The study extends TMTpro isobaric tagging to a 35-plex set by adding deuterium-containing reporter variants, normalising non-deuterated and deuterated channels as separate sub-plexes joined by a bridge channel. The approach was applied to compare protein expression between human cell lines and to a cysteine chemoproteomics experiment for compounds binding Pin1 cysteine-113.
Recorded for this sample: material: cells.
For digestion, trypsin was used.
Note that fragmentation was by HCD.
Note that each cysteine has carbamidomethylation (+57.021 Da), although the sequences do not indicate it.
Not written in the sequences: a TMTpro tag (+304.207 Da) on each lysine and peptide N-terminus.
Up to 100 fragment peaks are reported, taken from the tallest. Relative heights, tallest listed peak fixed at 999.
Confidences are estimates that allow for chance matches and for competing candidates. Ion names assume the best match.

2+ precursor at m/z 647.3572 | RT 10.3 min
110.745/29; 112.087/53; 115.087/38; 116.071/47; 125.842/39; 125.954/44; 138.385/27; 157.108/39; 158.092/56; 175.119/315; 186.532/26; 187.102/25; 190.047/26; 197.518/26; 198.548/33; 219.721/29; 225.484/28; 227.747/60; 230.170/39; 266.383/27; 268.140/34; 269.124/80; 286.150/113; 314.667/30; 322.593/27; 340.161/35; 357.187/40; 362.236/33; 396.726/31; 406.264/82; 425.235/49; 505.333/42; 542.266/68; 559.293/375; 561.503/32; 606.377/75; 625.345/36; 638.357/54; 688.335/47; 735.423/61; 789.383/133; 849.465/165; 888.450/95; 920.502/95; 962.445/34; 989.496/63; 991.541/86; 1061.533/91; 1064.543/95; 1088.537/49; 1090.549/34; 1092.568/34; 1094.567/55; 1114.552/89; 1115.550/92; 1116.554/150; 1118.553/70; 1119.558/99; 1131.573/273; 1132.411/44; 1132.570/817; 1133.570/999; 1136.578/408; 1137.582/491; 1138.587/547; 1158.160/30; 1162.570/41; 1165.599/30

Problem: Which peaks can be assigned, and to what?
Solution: 112.087 (Imm-R-NH3), 157.108 (y1-H2O), 158.092 (y1-NH3), 175.119 (y1), 286.150 (y2-NH3), 357.187 (y3-NH3), 406.264 (b1), 505.333 (b2), 542.266 (y6-NH3), 559.293 (y6), 606.377 (b3), 638.357 (precursor-H2O++), 688.335 (y7), 735.423 (b4), 789.383 (y8), 849.465 (b6), 888.450 (y9), 920.502 (b7), 991.541 (b8)

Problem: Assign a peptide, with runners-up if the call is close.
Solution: TVTEGGAAQR
Confidence: 99%

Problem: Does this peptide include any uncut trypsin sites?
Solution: There are none.